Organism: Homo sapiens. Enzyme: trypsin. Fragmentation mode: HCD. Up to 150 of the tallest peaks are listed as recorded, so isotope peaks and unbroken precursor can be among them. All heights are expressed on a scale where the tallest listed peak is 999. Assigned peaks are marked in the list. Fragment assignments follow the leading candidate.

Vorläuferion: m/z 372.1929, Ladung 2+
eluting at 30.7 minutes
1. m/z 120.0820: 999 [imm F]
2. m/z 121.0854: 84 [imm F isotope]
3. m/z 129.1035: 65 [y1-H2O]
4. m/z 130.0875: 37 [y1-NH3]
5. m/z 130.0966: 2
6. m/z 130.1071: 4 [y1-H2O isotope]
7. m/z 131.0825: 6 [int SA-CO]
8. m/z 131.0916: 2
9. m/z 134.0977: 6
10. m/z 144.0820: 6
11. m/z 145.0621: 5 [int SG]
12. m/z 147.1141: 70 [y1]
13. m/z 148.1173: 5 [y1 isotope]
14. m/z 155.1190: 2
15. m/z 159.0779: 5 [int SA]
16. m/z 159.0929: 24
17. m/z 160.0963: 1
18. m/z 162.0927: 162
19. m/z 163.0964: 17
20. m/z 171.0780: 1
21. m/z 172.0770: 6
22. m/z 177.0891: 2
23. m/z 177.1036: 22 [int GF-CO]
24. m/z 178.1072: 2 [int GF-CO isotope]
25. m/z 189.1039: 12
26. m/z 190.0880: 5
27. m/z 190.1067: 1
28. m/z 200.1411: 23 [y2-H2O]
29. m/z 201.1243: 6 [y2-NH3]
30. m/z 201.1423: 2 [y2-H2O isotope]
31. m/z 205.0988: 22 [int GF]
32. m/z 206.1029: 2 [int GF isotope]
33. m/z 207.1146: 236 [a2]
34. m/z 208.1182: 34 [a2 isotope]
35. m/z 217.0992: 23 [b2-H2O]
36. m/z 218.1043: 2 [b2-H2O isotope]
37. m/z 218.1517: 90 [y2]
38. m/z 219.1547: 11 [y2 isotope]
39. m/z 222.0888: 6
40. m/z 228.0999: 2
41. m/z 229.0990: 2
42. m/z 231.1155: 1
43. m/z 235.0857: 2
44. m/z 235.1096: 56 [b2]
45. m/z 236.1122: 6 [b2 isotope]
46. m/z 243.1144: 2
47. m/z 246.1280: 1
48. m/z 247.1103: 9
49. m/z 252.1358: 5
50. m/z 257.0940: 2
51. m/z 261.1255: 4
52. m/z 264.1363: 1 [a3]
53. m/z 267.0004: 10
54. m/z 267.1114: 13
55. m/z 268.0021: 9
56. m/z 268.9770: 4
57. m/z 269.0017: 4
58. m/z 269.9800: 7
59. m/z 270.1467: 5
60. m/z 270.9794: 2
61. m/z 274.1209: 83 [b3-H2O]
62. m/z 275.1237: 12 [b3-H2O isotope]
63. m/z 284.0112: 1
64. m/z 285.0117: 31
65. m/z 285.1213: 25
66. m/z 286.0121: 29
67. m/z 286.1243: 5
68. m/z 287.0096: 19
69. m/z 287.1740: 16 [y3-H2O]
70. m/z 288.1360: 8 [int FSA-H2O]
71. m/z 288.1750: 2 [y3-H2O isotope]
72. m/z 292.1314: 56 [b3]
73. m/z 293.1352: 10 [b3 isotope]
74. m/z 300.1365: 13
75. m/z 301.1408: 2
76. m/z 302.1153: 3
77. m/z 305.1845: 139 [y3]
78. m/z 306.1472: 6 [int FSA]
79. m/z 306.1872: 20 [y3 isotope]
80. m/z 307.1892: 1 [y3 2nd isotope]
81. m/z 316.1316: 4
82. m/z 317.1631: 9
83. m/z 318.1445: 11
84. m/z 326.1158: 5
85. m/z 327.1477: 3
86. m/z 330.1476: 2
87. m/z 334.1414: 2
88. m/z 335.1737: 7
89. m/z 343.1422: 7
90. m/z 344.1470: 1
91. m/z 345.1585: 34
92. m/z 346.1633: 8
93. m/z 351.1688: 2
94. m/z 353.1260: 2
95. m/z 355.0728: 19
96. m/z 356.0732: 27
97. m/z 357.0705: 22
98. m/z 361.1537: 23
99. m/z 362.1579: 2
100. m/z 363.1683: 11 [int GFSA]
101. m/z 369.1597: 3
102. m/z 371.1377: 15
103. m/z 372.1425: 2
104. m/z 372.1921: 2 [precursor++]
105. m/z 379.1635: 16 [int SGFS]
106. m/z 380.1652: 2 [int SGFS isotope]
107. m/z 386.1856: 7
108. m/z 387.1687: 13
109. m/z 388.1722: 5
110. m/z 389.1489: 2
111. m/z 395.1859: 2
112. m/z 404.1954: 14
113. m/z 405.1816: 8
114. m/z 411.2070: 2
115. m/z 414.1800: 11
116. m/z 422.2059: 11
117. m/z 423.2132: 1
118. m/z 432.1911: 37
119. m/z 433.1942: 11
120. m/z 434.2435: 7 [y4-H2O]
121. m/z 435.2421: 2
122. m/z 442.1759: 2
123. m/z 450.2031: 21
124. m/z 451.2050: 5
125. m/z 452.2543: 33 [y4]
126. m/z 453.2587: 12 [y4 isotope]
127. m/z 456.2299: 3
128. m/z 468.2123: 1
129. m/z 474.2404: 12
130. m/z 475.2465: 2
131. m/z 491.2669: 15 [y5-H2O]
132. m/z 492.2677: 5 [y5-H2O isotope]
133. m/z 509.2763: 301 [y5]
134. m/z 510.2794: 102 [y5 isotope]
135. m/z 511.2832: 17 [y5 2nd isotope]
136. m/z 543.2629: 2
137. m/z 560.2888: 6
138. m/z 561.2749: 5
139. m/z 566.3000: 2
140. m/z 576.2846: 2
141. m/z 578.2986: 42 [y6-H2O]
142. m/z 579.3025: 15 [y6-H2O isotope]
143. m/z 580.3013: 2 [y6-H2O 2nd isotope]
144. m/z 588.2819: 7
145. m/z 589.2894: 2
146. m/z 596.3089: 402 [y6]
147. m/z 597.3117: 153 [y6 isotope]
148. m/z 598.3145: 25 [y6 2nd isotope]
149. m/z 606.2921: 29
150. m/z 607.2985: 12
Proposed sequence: FSGFSAK [99%]
Mods: none; Formula: C35H50N8O10; Monoisotopic mass: 742.3650 Da; Backbone bonds with an ion: 6 of 6; From protein: DNA ligase 3 (LIG3, P49916); Residues: 226-232; Measured neutral mass: 742.371 Da; Order taken from the database: none